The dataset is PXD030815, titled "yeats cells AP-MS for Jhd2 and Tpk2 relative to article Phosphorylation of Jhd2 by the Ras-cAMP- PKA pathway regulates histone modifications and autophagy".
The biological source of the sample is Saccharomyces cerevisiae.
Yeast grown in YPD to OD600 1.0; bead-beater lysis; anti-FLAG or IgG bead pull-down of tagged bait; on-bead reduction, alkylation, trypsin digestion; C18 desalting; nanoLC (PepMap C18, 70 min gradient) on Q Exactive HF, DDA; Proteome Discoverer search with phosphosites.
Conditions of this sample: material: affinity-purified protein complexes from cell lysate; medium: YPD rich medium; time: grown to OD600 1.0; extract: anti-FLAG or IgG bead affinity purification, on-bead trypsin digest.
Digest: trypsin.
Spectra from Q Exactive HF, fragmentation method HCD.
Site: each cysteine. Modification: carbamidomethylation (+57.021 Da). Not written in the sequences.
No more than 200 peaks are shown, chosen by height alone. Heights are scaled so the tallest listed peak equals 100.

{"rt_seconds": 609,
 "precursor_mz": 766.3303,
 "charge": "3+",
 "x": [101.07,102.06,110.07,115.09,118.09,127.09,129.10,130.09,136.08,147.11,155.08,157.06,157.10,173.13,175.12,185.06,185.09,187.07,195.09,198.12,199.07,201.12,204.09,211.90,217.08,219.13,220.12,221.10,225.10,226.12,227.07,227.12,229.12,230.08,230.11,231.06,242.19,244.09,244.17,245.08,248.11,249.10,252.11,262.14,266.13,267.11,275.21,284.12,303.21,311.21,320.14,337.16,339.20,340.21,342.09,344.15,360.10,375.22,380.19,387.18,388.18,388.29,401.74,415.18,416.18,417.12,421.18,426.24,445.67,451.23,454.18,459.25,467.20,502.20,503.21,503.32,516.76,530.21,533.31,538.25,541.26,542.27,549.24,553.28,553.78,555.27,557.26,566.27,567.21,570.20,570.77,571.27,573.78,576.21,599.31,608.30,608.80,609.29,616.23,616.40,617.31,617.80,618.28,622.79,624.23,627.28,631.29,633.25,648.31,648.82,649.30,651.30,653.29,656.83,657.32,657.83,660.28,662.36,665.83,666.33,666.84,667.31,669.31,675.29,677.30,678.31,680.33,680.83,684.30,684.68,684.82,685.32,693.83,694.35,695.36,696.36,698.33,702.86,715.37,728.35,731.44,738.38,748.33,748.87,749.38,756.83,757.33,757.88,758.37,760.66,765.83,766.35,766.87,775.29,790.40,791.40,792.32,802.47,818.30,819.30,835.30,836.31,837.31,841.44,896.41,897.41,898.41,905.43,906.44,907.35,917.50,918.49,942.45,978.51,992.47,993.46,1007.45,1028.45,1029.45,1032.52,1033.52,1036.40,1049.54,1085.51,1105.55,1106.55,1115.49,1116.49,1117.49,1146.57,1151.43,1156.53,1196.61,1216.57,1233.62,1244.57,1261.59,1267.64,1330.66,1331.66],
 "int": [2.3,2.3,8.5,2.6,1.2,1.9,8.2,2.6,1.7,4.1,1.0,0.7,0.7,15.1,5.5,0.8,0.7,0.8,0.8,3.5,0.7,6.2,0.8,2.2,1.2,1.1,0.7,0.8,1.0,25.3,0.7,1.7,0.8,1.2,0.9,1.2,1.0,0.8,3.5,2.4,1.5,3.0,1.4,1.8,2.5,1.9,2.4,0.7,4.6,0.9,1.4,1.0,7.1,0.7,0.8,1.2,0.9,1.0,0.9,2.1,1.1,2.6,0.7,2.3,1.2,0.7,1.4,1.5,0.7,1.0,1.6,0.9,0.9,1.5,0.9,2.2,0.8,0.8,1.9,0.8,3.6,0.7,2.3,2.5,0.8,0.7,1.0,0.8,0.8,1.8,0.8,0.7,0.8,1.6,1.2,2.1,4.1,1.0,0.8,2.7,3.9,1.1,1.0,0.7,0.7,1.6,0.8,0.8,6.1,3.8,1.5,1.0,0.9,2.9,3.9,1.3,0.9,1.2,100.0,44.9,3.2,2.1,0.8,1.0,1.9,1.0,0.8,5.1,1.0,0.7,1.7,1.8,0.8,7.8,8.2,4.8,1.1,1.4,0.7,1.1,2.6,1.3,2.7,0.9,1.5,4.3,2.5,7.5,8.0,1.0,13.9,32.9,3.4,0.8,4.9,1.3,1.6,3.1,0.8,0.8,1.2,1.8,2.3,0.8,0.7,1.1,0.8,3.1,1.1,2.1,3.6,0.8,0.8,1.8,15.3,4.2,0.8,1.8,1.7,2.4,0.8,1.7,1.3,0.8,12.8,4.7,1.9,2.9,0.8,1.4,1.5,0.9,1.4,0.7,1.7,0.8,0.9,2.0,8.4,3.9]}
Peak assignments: 147.11 is y1, 275.21 is y2, 388.29 is y3, 503.32 is y4, 616.40 is y5, 731.44 is y6, 802.47 is y7, 401.74 is y7++, 917.50 is y8, 459.25 is y8++, 1032.52 is y9, 516.76 is y9++, 1146.57 is y10, 573.78 is y10++, 1261.59 is y11, 631.29 is y11++, 1007.45 is y17++, 155.08 is b2, 284.12 is b3, 421.18 is b4, 549.24 is b5, 677.30 is b6, 792.32 is b7, 907.35 is b8, 454.18 is b8++, 1036.40 is b9, 1151.43 is b10, 576.21 is b10++, 633.25 is b11++, 129.10 is y1-H2O, 130.09 is y1-NH3, 1244.57 is y11-NH3, 622.79 is y11-NH3++, 660.28 is b6-NH3, 775.29 is b7-NH3, 445.67 is b8-NH3++, 567.21 is b10-H2O++, 624.23 is b11-H2O++, 127.09 is a2, 760.66 is p-NH3+++, 101.07 is immonium Q, 102.06 is immonium E, 110.07 is immonium H, 678.31 is b6 M+1, 1033.52 is y9 M+1
Ranking:
- GPEHQQDDEDNDDADIDLKK: 0.90
PTMs: none; Mass error: -1.6 ppm; Backbone bonds with an ion: 18 of 19; Taxon: Saccharomyces cerevisiae; Measured neutral mass: 2295.969 Da; Order not fixed by the main ion series: G1-P2